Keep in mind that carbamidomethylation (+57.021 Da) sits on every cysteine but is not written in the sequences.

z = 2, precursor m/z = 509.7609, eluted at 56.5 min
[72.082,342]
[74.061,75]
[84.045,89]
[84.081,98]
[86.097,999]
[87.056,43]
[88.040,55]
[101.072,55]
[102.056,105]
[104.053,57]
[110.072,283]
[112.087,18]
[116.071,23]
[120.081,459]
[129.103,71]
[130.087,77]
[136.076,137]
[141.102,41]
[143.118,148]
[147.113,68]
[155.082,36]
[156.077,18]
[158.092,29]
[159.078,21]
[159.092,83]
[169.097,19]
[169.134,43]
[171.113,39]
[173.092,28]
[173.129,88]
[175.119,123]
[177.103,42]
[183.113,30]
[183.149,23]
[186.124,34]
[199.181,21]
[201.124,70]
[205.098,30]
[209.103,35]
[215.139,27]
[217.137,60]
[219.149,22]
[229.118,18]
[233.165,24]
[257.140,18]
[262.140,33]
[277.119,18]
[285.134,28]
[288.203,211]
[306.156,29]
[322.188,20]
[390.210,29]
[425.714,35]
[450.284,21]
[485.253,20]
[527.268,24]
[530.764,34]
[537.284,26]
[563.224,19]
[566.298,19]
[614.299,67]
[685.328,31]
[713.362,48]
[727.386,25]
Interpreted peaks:
- imm. L/I, 86.10
- imm. D, 88.04
- imm. H, 110.07
- imm. R-17, 112.09
- imm. F, 120.08
- imm. Y, 136.08
- a2, 141.10
- y1-17, 158.09
- b2, 169.10
- y1, 175.12
- DL-28 internal, 201.12
- AH internal, 209.10
- DL internal, 229.12
- HF-28 internal, 257.14
- HF internal, 285.13
- y2, 288.20
- b3, 306.16
- y6(2+), 425.71
- HFYD internal, 563.22
- y4, 566.30
- y5, 713.36
ID: PAHFYDLR (55%) or other (45%)

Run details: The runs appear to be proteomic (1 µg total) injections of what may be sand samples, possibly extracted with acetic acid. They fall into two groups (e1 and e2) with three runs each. Proteins were digested with trypsin. Fragmentation method: HCD.